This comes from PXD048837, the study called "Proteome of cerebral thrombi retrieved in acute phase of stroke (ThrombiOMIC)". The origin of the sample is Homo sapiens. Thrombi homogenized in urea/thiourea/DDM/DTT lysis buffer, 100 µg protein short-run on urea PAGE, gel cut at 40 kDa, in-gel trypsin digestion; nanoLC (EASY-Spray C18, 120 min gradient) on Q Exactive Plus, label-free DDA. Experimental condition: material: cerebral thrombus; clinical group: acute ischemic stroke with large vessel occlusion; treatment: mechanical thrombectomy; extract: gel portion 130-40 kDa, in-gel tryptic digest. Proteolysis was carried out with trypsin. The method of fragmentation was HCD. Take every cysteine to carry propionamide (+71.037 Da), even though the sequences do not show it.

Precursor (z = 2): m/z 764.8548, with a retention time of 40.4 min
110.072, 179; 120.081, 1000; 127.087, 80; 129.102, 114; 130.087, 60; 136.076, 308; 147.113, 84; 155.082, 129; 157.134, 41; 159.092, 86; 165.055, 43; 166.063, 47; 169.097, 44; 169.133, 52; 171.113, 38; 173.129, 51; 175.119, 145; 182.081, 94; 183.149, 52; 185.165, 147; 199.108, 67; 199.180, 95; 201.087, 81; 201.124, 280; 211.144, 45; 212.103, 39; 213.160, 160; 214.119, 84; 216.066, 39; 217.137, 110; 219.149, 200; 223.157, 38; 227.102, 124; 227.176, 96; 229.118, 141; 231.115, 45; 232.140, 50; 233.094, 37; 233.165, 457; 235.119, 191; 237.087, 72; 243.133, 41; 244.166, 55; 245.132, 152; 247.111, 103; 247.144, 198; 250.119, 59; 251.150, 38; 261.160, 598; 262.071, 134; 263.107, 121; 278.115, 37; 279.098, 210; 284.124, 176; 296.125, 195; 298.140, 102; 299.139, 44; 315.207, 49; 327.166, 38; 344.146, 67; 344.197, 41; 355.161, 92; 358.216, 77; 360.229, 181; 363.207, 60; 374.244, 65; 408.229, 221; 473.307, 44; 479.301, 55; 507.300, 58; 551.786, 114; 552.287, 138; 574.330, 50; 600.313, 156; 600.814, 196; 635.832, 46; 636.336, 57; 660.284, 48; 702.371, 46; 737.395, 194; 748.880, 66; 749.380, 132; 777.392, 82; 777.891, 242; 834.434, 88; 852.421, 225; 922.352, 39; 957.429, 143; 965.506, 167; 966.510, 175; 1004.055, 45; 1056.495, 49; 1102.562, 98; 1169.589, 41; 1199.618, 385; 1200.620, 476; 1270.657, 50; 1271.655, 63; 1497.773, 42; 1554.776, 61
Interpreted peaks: 136.076: Y immonium, 182.081: y1, 201.124: a2, 229.118: b2, 278.115: y2-H2O, 279.098: y2-NH3, 296.125: y2, 344.146: b3, 660.284: b6
Best candidate: DLDSQTMMVLVNY
Confidence: 0.80
Other candidates: none in contention
Observed mass: 1527.695 Da